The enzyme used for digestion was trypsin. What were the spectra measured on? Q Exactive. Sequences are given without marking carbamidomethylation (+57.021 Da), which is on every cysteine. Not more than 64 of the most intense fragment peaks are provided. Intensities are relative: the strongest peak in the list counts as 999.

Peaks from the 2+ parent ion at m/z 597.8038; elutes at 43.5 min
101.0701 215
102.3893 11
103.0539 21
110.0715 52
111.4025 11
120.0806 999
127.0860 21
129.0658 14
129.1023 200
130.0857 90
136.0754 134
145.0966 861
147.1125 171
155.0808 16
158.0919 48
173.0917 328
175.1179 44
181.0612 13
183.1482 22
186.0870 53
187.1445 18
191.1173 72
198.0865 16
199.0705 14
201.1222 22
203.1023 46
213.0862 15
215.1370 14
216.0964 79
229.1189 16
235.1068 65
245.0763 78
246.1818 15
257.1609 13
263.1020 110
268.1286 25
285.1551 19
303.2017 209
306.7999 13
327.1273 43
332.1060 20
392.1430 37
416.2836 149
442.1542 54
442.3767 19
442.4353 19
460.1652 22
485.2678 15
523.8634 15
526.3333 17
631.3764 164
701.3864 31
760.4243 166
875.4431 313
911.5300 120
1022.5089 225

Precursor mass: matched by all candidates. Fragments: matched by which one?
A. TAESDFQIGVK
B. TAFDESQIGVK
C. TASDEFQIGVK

(B)

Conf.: secure, 99%
Peak assignments: {"Imm-Q": 101.0701, "Imm-F": 120.0806, "y1-H2O+": 129.1023, "y1-NH3+": 130.0857, "a2+": 145.0966, "y1+": 147.1125, "b2-H2O+": 155.0808, "b2+": 173.0917, "internal-SQ-H2O": 198.0865, "internal-SQ": 216.0964, "internal-FD-CO": 235.1068, "internal-DE": 245.0763, "y2+": 246.1818, "internal-FD": 263.1020, "y3+": 303.2017, "internal-DES": 332.1060, "internal-FDE": 392.1430, "y4+": 416.2836, "internal-DESQ": 460.1652, "y6+": 631.3764, "y7+": 760.4243, "y8+": 875.4431, "y9+": 1022.5089}